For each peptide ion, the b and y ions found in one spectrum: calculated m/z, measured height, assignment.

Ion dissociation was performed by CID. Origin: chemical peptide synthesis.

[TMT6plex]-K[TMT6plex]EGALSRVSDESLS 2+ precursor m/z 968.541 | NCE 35
587.43 | 10 = b1
600.88 | 5 = b7^2
650.41 | 2 = b8^2
693.93 | 3 = b9^2
716.47 | 10 = b2
736.34 | 2 = y7
751.44 | 100 = b10^2
773.49 | 2 = b3
815.96 | 15 = b11^2
844.53 | 6 = b4
859.48 | 36 = b12^2
892.44 | 3 = y8
916.02 | 38 = b13^2
957.61 | 1 = b5
979.47 | 1 = y9
1044.65 | 1 = b6
1092.55 | 2 = y10
1220.61 | 11 = y12
1349.65 | 7 = y13

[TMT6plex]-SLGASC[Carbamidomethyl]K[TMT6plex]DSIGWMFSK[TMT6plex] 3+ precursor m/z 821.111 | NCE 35
376.28 | 18 = y1
463.31 | 18 = y2
487.31 | 6 = b3
558.34 | 12 = b4
581.84 | 6 = b7^2
610.38 | 24 = y3
639.35 | 100 = b8^2
682.87 | 41 = b9^2
739.41 | 35 = b10^2
741.42 | 41 = y4
767.92 | 35 = b11^2
805.41 | 12 = b6
860.96 | 35 = b12^2
908.98 | 6 = y11^2
926.48 | 24 = b13^2
927.50 | 18 = y5
952.49 | 12 = y12^2
984.52 | 35 = y6
988.01 | 6 = y13^2
1000.01 | 12 = b14^2
1016.52 | 24 = y14^2
1043.53 | 12 = b15^2
1073.07 | 24 = y15^2
1097.60 | 6 = y7
1184.63 | 35 = y8

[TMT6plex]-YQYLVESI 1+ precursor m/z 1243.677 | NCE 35
393.23 | 5 = b1
521.29 | 20 = b2
684.36 | 38 = b3
797.44 | 77 = b4
896.51 | 85 = b5
1025.55 | 100 = b6
1112.58 | 48 = b7

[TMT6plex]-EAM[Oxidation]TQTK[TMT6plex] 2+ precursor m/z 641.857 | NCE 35
353.72 | 3 = y4^2
359.21 | 100 = b1
376.28 | 93 = y1
427.24 | 9 = y5^2
430.25 | 59 = b2
462.75 | 14 = y6^2
477.32 | 59 = y2
577.29 | 62 = b3
605.38 | 97 = y3
678.33 | 24 = b4
706.43 | 91 = y4
806.39 | 41 = b5
853.47 | 28 = y5
907.44 | 47 = b6
924.50 | 55 = y6

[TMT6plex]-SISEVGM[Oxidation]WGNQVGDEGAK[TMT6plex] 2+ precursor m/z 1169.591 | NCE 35
376.28 | 26 = y1
430.29 | 16 = b2
447.31 | 5 = y2
504.33 | 37 = y3
517.32 | 11 = b3
602.31 | 2 = y10^2
633.38 | 100 = y4
646.36 | 53 = b4
745.43 | 55 = b5
748.40 | 10 = y5
802.45 | 23 = b6
805.43 | 68 = y6
846.91 | 2 = y14^2
904.49 | 26 = y7
949.49 | 15 = b7
1011.49 | 5 = y17^2
1032.55 | 8 = y8
1135.57 | 15 = b8
1146.60 | 18 = y9
1192.59 | 6 = b9
1203.62 | 26 = y10
1306.63 | 5 = b10
1389.70 | 15 = y11
1434.69 | 10 = b11
1533.76 | 6 = b12
1536.73 | 8 = y12
1593.75 | 15 = y13
1692.82 | 5 = y14
1705.81 | 11 = b14
1834.85 | 3 = b15
1891.87 | 3 = b16
1962.91 | 2 = b17

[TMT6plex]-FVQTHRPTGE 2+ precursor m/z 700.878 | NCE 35
306.13 | 3 = y3
348.67 | 3 = y6^2
377.24 | 46 = b1
399.20 | 3 = y7^2
403.18 | 22 = y4
421.74 | 8 = b5^2
463.23 | 3 = y8^2
476.31 | 38 = b2
499.79 | 80 = b6^2
512.76 | 11 = y9^2
548.32 | 9 = b7^2
559.28 | 26 = y5
598.84 | 14 = b8^2
604.37 | 62 = b3
627.35 | 100 = b9^2
705.41 | 12 = b4
797.39 | 35 = y7
842.47 | 34 = b5
925.45 | 43 = y8
998.57 | 18 = b6
1024.52 | 72 = y9

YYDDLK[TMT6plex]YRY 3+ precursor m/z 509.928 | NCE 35
182.08 | 1 = y1
327.13 | 14 = b2
338.18 | 2 = y2
429.76 | 14 = y4^2
442.16 | 5 = b3
486.30 | 7 = y5^2
501.25 | 9 = y3
543.81 | 11 = y6^2
557.19 | 2 = b4
601.32 | 100 = y7^2
670.27 | 1 = b5
673.85 | 12 = b8^2
682.86 | 40 = y8^2

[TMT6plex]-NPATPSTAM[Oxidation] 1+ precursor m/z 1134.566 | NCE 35
344.21 | 10 = b1
441.27 | 5 = b2
512.30 | 20 = b3
522.22 | 17 = y5
613.35 | 100 = b4
623.27 | 5 = y6
791.36 | 40 = y8
797.44 | 9 = b6
898.48 | 23 = b7
969.52 | 57 = b8

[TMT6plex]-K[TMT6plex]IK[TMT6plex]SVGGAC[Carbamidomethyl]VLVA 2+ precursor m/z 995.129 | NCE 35
587.43 | 4 = b1
650.95 | 3 = b6^2
679.46 | 5 = b7^2
700.51 | 6 = b2
701.92 | 3 = y12^2
714.98 | 10 = b8^2
794.99 | 42 = b9^2
844.53 | 75 = b10^2
845.45 | 6 = y9
901.07 | 100 = b11^2
932.49 | 3 = y10
950.60 | 82 = b12^2
1057.77 | 3 = b3
1144.80 | 2 = b4
1243.87 | 3 = b5
1289.74 | 2 = y11
1300.89 | 2 = b6
1402.83 | 3 = y12
1428.95 | 2 = b8

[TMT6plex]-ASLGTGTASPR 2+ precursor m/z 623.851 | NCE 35
272.17 | 18 = y2
301.21 | 39 = b1
345.18 | 7 = y7^2
359.20 | 14 = y3
373.69 | 4 = y8^2
388.24 | 39 = b2
430.24 | 11 = y4
473.75 | 18 = y10^2
501.32 | 32 = b3
531.29 | 18 = y5
558.34 | 64 = b4
588.31 | 86 = y6
659.39 | 25 = b5
689.36 | 21 = y7
716.41 | 14 = b6
746.38 | 64 = y8
817.46 | 25 = b7
859.46 | 32 = y9
888.50 | 43 = b8
946.50 | 71 = y10
975.53 | 100 = b9
1072.58 | 21 = b10

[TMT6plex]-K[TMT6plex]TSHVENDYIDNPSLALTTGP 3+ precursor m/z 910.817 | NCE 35
375.19 | 6 = y4
456.79 | 2 = b4^2
488.27 | 4 = y5
506.32 | 2 = b5^2
559.31 | 4 = y6
570.84 | 2 = b6^2
587.43 | 4 = b1
627.86 | 4 = b7^2
672.39 | 9 = y7
685.38 | 17 = b8^2
688.48 | 2 = b2
759.42 | 2 = y8
766.91 | 13 = b9^2
775.51 | 6 = b3
823.45 | 31 = b10^2
856.48 | 33 = y9
880.96 | 44 = b11^2
937.99 | 74 = b12^2
970.52 | 4 = y10
986.51 | 9 = b13^2
1011.64 | 2 = b5
1021.99 | 4 = y19^2
1030.03 | 7 = b14^2
1072.51 | 4 = y20^2
1085.55 | 4 = y11
1086.57 | 50 = b15^2
1122.09 | 76 = b16^2
1140.68 | 2 = b6
1178.63 | 100 = b17^2
1229.15 | 44 = b18^2
1279.68 | 7 = b19^2
1308.19 | 15 = b20^2